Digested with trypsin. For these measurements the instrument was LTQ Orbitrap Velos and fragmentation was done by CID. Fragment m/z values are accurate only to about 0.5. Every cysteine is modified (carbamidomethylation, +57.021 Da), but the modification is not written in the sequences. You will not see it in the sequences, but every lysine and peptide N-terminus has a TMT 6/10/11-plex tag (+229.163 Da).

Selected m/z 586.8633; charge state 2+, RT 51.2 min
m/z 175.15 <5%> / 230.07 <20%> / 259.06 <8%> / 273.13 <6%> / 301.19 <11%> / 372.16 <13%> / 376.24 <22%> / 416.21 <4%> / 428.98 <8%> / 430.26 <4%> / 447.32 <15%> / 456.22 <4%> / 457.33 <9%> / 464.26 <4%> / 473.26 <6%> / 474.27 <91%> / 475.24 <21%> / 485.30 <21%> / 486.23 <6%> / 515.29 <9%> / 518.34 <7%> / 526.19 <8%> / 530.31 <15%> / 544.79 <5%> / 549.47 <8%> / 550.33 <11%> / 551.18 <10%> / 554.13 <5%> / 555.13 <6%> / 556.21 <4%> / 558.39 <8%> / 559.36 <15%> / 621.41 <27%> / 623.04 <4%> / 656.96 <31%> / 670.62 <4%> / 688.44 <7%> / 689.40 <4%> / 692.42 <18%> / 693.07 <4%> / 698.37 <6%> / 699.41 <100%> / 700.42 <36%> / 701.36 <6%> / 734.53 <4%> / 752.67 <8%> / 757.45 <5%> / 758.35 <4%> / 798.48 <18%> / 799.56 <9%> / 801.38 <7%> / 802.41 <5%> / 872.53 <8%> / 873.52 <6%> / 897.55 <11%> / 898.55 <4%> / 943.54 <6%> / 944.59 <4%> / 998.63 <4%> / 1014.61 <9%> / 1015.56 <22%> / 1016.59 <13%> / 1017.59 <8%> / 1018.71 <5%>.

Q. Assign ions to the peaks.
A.
y1 +R 175.15
y4 +VVT 474.27
y6 +VD 688.44
y7 +L 801.38
y8 +A 872.53
b1 +A 301.19
b2 +A 372.16
b3 +L 485.30
b5 +VD 699.41
b6 +V 798.48
b7 +V 897.55
b8 +T 998.63
y2-17 259.06
y4-18 456.22
a1 273.13
a3 457.33
y4 isotope 475.24
b3 isotope 486.23
b5 isotope 700.42
b6 isotope 799.56
y8 isotope 873.52
b7 isotope 898.55

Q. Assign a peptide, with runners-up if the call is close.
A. AALVDVVTR, confident, 99%